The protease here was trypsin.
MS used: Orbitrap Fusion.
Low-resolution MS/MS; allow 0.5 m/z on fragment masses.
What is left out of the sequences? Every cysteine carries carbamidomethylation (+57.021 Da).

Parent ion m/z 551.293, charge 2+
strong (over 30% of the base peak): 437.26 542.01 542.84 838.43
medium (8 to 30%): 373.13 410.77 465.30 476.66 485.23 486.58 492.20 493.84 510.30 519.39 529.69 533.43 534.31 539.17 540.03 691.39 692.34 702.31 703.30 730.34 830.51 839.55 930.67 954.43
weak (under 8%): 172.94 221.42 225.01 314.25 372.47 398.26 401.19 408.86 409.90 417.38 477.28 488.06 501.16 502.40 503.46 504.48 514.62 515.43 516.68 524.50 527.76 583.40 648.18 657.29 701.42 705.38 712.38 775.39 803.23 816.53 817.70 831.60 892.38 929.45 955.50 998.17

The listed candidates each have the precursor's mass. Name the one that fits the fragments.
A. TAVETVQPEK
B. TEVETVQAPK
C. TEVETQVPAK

(A)
Per candidate, the matched b and y ions number 10 for A, 3 for B and 3 for C.

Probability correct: 99%
Assigned peaks: 373.13 y3, 830.51 y7, 929.45 y8, 465.30 y8(2+), 172.94 b2, 401.19 b4, 502.40 b5, 712.38 b7-NH3, 542.01 precursor-H2O(2+), 831.60 y7 13C